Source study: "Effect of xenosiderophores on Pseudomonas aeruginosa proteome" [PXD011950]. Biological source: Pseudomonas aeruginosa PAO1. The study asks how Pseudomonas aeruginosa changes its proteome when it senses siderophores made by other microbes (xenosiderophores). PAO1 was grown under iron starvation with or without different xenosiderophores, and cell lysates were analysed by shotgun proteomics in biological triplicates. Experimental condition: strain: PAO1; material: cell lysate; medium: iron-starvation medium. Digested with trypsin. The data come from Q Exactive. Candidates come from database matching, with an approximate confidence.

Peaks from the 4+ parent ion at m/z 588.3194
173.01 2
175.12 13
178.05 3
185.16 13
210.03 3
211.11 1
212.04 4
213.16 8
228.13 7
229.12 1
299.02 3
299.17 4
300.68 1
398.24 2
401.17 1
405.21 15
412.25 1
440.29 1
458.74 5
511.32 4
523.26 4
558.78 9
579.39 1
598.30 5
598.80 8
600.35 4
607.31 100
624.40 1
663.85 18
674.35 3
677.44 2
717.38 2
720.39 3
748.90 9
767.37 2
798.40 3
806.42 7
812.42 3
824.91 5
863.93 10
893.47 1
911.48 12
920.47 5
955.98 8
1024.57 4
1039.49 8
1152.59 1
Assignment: IVVQALDDGLLPAEHLGRYDR
Certainty: 0.99
Theoretical neutral mass: 2349.2441 Da
Precursor error: +1.9 ppm
Matched intensity: 84%
Cleavages seen: 13 of 20
Protein: Pyochelin synthetase PchE (pchE, G3XCV2)
Taxon: Pseudomonas aeruginosa
Order not shown by the fragments: I1-V2, V3-Q4, H15-D20
Peaks accounted for:
607.31 y(10)^2
663.85 y(11)^2
405.21 y(10)^3
175.12 y(1)
185.16 a(2)
911.48 b(9)
863.93 y(15)^2
558.78 y(9)^2
748.90 y(13)^2
213.16 b(2)
598.80 y(10)-NH3^2
955.98 y(17)^2
228.13 internal VQ
806.42 y(14)^2
598.30 y(10)-H2O^2
920.47 y(16)^2
458.74 y(7)^2
511.32 b(5)
523.26 y(8)^2
299.17 internal VQA
1024.57 b(10)
720.39 y(12)^2
398.24 internal VVQA
893.47 b(9)-H2O
624.40 b(6)
401.17 internal LDDG
229.12 internal LD
440.29 b(4)
412.25 internal VQAL